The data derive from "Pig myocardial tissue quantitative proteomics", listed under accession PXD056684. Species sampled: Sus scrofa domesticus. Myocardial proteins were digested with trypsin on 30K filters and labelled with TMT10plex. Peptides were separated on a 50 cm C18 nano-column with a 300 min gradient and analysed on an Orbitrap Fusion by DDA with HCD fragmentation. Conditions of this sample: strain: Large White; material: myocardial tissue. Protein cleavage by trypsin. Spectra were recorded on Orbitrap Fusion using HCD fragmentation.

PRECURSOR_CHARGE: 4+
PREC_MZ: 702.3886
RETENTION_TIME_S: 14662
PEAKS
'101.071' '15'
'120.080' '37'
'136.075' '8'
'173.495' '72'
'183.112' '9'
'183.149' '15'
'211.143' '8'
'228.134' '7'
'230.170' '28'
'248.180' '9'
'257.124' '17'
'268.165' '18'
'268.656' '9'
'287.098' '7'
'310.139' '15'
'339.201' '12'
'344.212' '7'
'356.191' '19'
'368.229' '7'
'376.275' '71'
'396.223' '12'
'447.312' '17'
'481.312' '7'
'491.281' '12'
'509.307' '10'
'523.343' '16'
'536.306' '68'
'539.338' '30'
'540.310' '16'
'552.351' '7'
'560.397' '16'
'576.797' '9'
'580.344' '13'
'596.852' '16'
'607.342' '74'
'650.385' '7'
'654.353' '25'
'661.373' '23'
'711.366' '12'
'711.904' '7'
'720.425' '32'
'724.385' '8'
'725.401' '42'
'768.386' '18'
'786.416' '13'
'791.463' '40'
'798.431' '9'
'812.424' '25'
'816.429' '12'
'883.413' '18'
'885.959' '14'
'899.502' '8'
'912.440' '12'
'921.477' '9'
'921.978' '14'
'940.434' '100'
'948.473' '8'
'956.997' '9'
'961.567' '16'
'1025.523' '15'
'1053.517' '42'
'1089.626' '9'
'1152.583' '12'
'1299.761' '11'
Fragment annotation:
* 376.275 = y1
* 536.306 = y2
* 268.656 = y2(2+)
* 607.342 = y3
* 720.425 = y4
* 791.463 = y5
* 961.567 = y7
* 1089.626 = y9
* 1299.761 = y11
* 650.385 = y11(2+)
* 344.212 = b1
* 491.281 = b2
* 711.366 = b4
* 768.386 = b5
* 883.413 = b6
* 940.434 = b7
* 1053.517 = b8
* 1152.583 = b9
* 912.440 = a7
* 1025.523 = a8
* 183.149 = int(PL-CO)
* 211.143 = int(PL)
* 228.134 = int(QV)
* 257.124 = int(GAQ)
* 268.165 = int(PLG)
* 287.098 = int(GGN(+0.98)G)
* 339.201 = int(PLGA)
* 356.191 = int(VGAQ)
* 396.223 = int(AQVP)
* 509.307 = int(PLGAGI)
* 101.071 = imm Q
* 120.080 = imm F
* 136.075 = imm Y
* 230.170 = tag ion
Call: (+229.16)-NFYGGN(+0.98)GIVGAQVPLGAGIALAC(+57.02)K(+229.16)
Probability correct: 0.99
Modifications: a TMT 6/10/11-plex tag on the N-terminus, deamidation on N6, carbamidomethylation on C23 and a TMT 6/10/11-plex tag on K24
Chemical formula: C121[13C]8H206N30[15N]2O35S
Mass error: -0.0 ppm
Cleavages seen: 16 of 23
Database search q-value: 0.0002
Order not fixed by the main ion series: Y3-G4, G10-V13, P14-L15, G16-A17, G18-I19